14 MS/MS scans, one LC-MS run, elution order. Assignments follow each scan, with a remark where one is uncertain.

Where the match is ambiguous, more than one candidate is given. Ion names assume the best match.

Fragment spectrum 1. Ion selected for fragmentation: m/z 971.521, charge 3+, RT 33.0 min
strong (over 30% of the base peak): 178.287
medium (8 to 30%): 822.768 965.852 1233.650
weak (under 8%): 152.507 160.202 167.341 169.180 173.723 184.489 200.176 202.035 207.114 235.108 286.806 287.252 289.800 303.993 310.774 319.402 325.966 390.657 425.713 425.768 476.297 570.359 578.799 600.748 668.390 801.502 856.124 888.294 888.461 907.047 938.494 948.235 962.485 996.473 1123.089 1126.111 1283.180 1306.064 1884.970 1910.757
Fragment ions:
mz,ion
668.39,y5
1126.11,y20++
1233.65,y22++ +SQ
1283.18,y23++ +V
235.11,b2 +AY
888.46,b17++
1123.09,b21++
207.11,a2
965.85,p-NH3+++
Shortlist:
1) AYIVSQGHLIAHGTPTEILQDEHVKR, 0.60

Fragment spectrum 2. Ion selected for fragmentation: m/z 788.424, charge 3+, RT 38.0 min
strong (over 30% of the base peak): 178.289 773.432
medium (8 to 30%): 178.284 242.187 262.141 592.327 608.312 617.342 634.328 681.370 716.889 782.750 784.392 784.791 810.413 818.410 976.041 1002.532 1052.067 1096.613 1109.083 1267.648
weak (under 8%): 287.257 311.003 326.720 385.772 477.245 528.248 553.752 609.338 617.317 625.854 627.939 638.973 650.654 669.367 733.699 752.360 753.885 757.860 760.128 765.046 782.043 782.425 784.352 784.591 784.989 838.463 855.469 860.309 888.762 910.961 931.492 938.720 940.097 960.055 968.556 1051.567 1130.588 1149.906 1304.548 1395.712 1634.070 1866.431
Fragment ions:
mz,ion
262.14,y2 +DK
634.33,y5 +C[+57.0215]LV
818.41,y7 +PS
931.49,y8 +L
1002.53,y9 +A
1130.59,y10 +Q
1267.65,y11 +H
1395.71,y12 +Q
669.37,b7
855.47,b9 +VS
968.56,b10 +I
1096.61,b11 +Q
617.34,b12++ +H
681.37,b13++ +Q
716.89,b14++ +A
773.43,b15++ +L
1051.57,b20++
1109.08,b21++ +D
782.43,p-H2O+++
782.75,p-NH3+++
1052.07,b20++ iso1
Shortlist:
1) RGEVVGAVSIQHQALPSC[+57.0215]LVDK, 0.99

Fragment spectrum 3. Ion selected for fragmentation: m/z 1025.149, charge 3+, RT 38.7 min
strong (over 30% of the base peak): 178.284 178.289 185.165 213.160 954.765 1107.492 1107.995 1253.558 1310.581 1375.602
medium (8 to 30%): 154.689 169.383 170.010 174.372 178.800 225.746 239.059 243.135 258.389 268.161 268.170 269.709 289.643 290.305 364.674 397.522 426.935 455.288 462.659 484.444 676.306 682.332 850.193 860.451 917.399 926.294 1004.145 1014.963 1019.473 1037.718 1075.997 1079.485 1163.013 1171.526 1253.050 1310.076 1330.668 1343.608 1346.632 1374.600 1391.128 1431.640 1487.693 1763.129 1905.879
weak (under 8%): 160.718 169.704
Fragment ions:
mz,ion
676.31,y6
682.33,y12++
1107.49,y20++
1171.53,y21++ +Q
1253.05,y22++ +Y
1310.08,y23++ +N
1374.60,y24++ +E
213.16,b2 +LV
455.29,b4 +IE
860.45,b7 +NYQ
1346.63,y12-NH3
1163.01,y21-NH3++
185.17,a2
1019.47,p-NH3+++
1108.00,y20++ iso1
1253.56,y22++ iso1
1310.58,y23++ iso1
Shortlist:
1) LVIENYQGEGEM[+15.9949]VTMPNHPNKPEMGSR, 0.45
2) LVIENYQGEGEMVTM[+15.9949]PNHPNKPEMGSR, 0.40
The site of the modification is ambiguous.

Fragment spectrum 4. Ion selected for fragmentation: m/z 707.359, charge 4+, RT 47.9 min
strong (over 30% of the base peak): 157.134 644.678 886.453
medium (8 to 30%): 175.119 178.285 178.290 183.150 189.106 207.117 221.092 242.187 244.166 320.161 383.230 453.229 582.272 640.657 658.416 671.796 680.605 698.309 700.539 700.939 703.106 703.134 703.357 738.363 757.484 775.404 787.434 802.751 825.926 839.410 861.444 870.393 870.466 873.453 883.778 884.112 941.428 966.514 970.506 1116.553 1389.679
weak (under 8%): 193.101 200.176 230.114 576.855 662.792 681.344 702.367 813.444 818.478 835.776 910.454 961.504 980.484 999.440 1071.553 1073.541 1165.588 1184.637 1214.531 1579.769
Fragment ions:
mz,ion
175.12,y1 +R
453.23,y3 +MF
582.27,y4 +E
681.34,y5 +V
738.36,y6 +G
839.41,y7 +T
999.44,y8 +C[+57.0215]
1073.54,b20++
703.11,p-NH3++++
703.36,p-NH3++++ iso1
Shortlist:
1) VGEEVEIVGIKETQKSTC[+57.0215]TGVEMFR, 0.90

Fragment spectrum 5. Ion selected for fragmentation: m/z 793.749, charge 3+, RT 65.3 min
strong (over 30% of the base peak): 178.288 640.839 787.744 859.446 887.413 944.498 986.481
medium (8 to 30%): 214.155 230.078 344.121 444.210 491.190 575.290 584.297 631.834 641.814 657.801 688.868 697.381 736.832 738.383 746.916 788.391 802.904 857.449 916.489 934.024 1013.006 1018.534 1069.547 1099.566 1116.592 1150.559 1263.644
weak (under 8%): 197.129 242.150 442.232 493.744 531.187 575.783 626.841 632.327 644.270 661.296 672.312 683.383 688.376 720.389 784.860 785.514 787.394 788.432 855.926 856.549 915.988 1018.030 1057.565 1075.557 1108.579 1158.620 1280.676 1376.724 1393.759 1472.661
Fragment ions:
mz,ion
887.41,y7
444.21,y7++
986.48,y8 +V
493.74,y8++
1099.57,y9 +I
787.39,y13++
855.93,y14++ +H
1013.01,y17++ +NTV
1069.55,y18++ +I
242.15,b2 +QL
584.30,b10++
1280.68,b11 +L
640.84,b11++
1393.76,b12 +I
697.38,b12++
746.92,b13++ +V
1116.59,b19++
1150.56,b10-NH3
575.29,b10-H2O++
575.78,b10-NH3++
1263.64,b11-NH3
631.83,b11-H2O++
632.33,b11-NH3++
1376.72,b12-NH3
688.38,b12-H2O++
688.87,b12-NH3++
214.16,a2
787.74,p-H2O+++
197.13,int VP
Shortlist:
1) QLINTVHVDM[+15.9949]LIVPLRDEEE, 0.90

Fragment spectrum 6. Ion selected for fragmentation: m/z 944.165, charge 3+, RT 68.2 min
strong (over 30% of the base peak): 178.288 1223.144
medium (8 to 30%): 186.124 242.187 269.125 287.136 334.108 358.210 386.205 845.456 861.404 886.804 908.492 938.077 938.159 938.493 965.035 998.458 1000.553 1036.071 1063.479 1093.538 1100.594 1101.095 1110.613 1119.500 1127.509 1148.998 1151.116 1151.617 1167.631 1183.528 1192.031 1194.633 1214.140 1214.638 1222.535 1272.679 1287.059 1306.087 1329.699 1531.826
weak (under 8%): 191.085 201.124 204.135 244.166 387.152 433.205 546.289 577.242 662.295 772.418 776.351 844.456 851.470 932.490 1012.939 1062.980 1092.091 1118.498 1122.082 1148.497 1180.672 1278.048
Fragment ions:
mz,ion
204.14,y2 +GK
433.21,y5 +GGD
546.29,y6 +L
1180.67,y12
1531.83,y15 +HVD
851.47,y17++ +GL
908.49,y18++ +N
965.04,y19++ +L
1000.55,y20++ +A
1036.07,y21++ +A
1100.59,y22++ +E
1151.12,y23++ +T
1194.63,y24++ +S
1223.14,y25++ +G
1272.68,y26++ +V
1329.70,y27++ +N
886.80,y27+++
287.14,b3 +ATN
386.21,b4 +V
186.12,y2-H2O
1214.14,y25-H2O++
1214.64,y25-NH3++
269.13,b3-H2O
358.21,a4
938.16,p-H2O+++
938.49,p-NH3+++
1101.10,y22++ iso1
1151.62,y23++ iso1
Shortlist:
1) ATNVGSTEAALNGLHVDGTLHLLLGGDGK, 0.99

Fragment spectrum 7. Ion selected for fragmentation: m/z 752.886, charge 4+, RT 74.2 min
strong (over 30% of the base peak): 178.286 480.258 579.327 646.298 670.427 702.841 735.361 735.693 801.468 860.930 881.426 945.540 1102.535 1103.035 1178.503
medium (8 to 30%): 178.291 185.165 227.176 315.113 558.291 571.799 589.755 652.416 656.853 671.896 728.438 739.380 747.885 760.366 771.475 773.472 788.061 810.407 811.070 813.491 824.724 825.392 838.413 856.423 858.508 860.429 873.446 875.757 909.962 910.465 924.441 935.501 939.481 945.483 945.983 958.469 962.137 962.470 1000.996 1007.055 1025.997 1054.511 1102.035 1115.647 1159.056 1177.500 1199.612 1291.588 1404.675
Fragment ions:
mz,ion
480.26,y4
579.33,y5 +V
1001.00,b17++
1102.04,b19++ +MA
1159.06,b20++ +N
Shortlist:
1) KYEYIPALNATPEHIEMMANLVAAYR, 0.60

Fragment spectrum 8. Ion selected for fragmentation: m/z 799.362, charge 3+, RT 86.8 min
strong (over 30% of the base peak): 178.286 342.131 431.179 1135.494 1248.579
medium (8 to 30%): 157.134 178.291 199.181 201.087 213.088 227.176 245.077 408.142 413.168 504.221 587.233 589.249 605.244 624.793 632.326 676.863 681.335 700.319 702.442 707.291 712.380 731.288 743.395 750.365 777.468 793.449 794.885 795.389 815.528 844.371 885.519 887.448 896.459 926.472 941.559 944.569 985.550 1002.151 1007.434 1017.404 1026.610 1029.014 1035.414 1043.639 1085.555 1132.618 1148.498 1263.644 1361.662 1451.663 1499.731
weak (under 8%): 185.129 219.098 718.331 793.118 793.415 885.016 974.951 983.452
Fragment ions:
mz,ion
219.10,y2 +EA
431.18,y4 +PD
589.25,y6 +GT
1035.41,y10
1148.50,y11 +I
731.29,b7
844.37,b8 +L
1007.43,b9 +Y
1135.49,b10 +Q
1248.58,b11 +I
1361.66,b12 +I
201.09,y2-H2O
413.17,y4-H2O
1017.40,y10-H2O
342.13,int PDE
Shortlist:
1) AAQSDEELYQIITDTEGTPDEA, 0.90
Probable second peptide in the scan: AIEIKVPDIGADEVEITEILVK/3 at m/z 798.79, with b2 185.13, y6 702.44, y7 815.53, y8 944.57, y9 1043.64

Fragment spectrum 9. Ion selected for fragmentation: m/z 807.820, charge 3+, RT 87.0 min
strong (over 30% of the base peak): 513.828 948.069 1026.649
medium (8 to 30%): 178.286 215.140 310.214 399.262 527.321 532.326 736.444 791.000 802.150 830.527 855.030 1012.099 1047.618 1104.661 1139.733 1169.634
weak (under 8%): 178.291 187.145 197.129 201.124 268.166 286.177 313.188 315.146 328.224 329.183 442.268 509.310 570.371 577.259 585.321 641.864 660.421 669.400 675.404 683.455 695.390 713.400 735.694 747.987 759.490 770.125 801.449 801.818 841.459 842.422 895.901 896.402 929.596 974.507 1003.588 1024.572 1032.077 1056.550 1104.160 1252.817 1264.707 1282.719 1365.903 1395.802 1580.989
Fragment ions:
mz,ion
532.33,y4
660.42,y5 +K
759.49,y6 +V
830.53,y7 +A
929.60,y8 +V
1026.65,y9 +P
513.83,y9++
1139.73,y10 +I
570.37,y10++
1252.82,y11 +L
1365.90,y12 +L
683.46,y12++
1580.99,y14 +SQ
791.00,y14++
855.03,y15++ +Q
948.07,y16++ +W
1012.10,y17++ +Q
1047.62,y18++ +A
1104.16,y19++ +L
736.44,y19+++
770.13,y20+++ +T
215.14,b2 +LT
328.22,b3 +L
399.26,b4 +A
527.32,b5 +Q
713.40,b6 +W
841.46,b7 +Q
1056.55,b9 +SQ
1169.63,b10 +L
1282.72,b11 +L
1395.80,b12 +I
1003.59,y17-NH3++
197.13,b2-H2O
310.21,b3-H2O
509.31,b5-H2O
695.39,b6-H2O
1264.71,b11-H2O
187.15,a2
801.82,p-H2O+++
802.15,p-NH3+++
268.17,int PVA
286.18,int TLA
313.19,int LAQ
315.15,int QW
329.18,int SQL
442.27,int SQLL
1104.66,y19++ iso1
Shortlist:
1) LTLAQWQSQLLIPVAVKPLFR, 0.99

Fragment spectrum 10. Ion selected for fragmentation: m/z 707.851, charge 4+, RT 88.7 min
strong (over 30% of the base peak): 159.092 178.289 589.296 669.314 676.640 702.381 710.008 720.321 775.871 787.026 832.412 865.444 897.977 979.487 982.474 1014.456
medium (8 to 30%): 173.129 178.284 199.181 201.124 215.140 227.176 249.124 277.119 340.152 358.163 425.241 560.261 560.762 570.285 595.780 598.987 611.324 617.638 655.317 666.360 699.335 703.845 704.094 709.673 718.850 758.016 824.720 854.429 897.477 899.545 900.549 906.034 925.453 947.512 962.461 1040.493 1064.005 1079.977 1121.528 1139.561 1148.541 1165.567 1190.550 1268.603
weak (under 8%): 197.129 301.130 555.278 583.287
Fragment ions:
mz,ion
589.30,y5
702.38,y6 +L
865.44,y7 +Y
979.49,y8 +N
1165.57,y9 +W
583.29,y9++
560.26,b9++
1190.55,b10 +A
595.78,b10++
669.31,b11++ +F
718.85,b12++ +V
775.87,b13++ +N
832.41,b14++ +L
555.28,b14+++
925.45,b15++ +W
982.47,b16++ +N
655.32,b16+++
1064.01,b17++ +Y
709.67,b17+++
962.46,y8-NH3
1148.54,y9-NH3
1268.60,b21-H2O++
301.13,int WN
159.09,imm(W)
560.76,b9++ iso1
710.01,b17+++ iso1
Shortlist:
1) FHDKESDFLAFVNLWNYLGEQQK, 0.90

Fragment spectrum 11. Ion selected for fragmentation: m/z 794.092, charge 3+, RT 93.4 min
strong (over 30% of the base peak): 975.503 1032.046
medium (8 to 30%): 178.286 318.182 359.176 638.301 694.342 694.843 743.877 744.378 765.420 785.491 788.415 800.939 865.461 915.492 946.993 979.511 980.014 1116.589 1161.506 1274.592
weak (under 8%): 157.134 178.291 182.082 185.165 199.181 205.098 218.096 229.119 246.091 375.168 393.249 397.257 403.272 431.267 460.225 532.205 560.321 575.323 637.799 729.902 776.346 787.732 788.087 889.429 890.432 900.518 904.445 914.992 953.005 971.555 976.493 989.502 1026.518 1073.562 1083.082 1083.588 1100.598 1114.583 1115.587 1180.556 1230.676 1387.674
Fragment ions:
mz,ion
729.90,y13++
765.42,y14++ +A
800.94,y15++ +A
865.46,y16++ +E
946.99,y17++ +Y
975.50,y18++ +G
1032.05,y19++ +L
205.10,b2 +FG
318.18,b3 +L
431.27,b4 +L
403.27,a4
788.09,p-H2O+++
788.42,p-NH3+++
Shortlist:
1) FGLLGYEAATLEDVGREIGLTR, 0.90

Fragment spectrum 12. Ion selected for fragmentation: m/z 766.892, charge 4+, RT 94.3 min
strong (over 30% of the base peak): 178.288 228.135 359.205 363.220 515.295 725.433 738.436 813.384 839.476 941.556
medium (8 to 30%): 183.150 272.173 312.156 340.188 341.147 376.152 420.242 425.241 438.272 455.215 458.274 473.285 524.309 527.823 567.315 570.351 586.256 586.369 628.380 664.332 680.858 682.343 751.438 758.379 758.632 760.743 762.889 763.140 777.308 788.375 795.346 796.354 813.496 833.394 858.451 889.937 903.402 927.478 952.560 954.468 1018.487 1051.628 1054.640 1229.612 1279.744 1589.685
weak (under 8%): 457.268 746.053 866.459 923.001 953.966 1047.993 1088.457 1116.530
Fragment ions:
mz,ion
359.21,y3 +PSR
458.27,y4 +V
515.30,y5 +G
628.38,y6 +L
725.43,y7 +P
363.22,y7++
839.48,y8 +N
420.24,y8++
952.56,y9 +L
1051.63,y10 +V
1279.74,y12 +DI
738.44,y14++ +PV
228.14,b2 +IN
438.27,b4 +PI
567.32,b5 +E
682.34,b6 +D
813.38,b7 +M
1589.69,b14
664.33,b6-H2O
796.35,b7-NH3
312.16,int PVD
340.19,int PIE
376.15,int PYD
425.24,int PVDI
455.22,int PIED
524.31,int PVDIV
586.26,int PIEDM
Shortlist:
1) INPIEDMPYDENGTPVDIVLNPLGVPSR, 0.99
Probable second peptide in the scan: LTEILSETC[+57.0215]SIIGANILNIAR/3 at m/z 767.76, with b4 457.27, y4 473.29, b5 570.35, y5 586.37, y7 813.50, y9 941.56, y10 1054.64

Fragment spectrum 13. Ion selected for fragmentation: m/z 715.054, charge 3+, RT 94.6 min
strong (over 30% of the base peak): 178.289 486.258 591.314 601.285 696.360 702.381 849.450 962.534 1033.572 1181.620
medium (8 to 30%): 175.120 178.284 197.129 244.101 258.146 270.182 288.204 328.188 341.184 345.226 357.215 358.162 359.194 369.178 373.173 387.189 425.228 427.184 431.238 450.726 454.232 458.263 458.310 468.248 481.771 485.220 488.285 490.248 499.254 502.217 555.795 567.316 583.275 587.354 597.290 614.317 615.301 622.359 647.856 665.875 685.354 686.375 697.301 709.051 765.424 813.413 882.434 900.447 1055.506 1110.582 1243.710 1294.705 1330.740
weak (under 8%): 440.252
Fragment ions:
mz,ion
175.12,y1 +R
288.20,y2 +L
345.23,y3 +G
458.31,y4 +L
587.35,y5 +E
702.38,y6 +D
849.45,y7 +F
425.23,y7++
962.53,y8 +L
481.77,y8++
1033.57,y9 +A
1243.71,y11 +PL
622.36,y11++
1330.74,y12 +S
665.88,y12++
765.42,y14++ +AQ
373.17,b4
486.26,b5 +L
614.32,b6 +Q
685.35,b7 +A
813.41,b8 +Q
900.45,b9 +S
1110.58,b11 +PL
1181.62,b12 +A
1294.71,b13 +L
468.25,b5-H2O
597.29,b6-NH3
882.43,b9-H2O
458.26,a5
709.05,p-H2O+++
358.16,int DEL
Shortlist:
1) TAAELQAQSPLALFDELGLR, 0.99

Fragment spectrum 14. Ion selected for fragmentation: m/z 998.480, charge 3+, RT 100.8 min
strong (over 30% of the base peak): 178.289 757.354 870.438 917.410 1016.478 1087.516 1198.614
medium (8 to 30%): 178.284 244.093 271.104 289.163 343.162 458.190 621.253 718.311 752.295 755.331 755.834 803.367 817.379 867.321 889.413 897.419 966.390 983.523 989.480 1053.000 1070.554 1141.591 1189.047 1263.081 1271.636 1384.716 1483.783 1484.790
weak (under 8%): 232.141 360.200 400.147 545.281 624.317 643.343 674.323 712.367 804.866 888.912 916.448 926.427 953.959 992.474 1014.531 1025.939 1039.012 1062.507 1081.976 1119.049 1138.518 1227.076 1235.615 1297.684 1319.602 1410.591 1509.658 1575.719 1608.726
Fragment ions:
mz,ion
232.14,y2 +GR
289.16,y3 +G
360.20,y4 +A
545.28,y6 +NA
674.32,y7 +E
803.37,y8 +E
917.41,y9 +N
1016.48,y10 +V
1087.52,y11 +A
1271.64,y13 +AL
718.31,b7
817.38,b8 +V
916.45,b9 +V
1575.72,b14
992.47,p-H2O+++
343.16,int VNE
Shortlist:
1) TTTDPMAVVDWINMFALAVNEENAAGGR, 0.99

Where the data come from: The specimen is from Escherichia coli. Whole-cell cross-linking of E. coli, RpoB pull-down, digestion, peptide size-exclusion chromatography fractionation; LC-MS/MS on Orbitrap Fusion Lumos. The sample: fraction: peptide SEC fraction 7. Enzyme: trypsin. Instrument: Orbitrap Fusion Lumos, HCD.